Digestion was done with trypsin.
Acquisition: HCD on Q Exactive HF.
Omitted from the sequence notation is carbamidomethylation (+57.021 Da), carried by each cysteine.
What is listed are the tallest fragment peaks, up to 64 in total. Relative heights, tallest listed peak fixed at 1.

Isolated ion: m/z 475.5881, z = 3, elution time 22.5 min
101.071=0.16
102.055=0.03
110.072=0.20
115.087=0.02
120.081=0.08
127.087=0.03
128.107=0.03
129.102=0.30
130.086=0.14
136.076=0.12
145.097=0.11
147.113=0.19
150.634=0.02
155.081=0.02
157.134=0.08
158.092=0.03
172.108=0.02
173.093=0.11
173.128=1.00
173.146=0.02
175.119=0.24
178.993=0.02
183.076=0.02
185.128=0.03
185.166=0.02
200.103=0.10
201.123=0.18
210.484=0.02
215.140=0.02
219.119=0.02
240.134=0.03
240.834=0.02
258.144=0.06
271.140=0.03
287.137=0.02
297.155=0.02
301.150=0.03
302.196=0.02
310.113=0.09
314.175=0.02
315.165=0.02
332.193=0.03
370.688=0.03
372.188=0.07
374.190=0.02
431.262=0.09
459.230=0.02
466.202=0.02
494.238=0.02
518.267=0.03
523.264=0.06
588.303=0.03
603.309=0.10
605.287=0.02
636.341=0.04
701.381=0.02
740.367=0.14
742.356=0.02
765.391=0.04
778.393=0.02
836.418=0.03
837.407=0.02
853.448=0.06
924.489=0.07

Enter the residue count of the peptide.
Length: 14 residues.

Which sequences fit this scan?
SLTAQALHGDVGQK - confident, 99%

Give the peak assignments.
Imm-Q 101.071
Imm-H 110.072
y1-H2O 129.102
y1-NH3 130.086
TA-CO internal 145.097
y1 147.113
TA-H2O internal 155.081
AL-CO internal 157.134
AQ-CO internal 172.108
TA internal 173.093
a2 173.128
AL internal 185.128
AQ internal 200.103
b2 201.123
LT internal 215.140
y2-NH3 258.144
AQA internal 271.140
TAQ internal 301.150
HGD internal 310.113
y3-NH3 315.165
y3 332.193
y7^2+ 370.688
TAQA internal 372.188
y4 431.262
y10-NH3^2+ 518.267
y6 603.309
y7 740.367
y8-NH3 836.418
y8 853.448
y9 924.489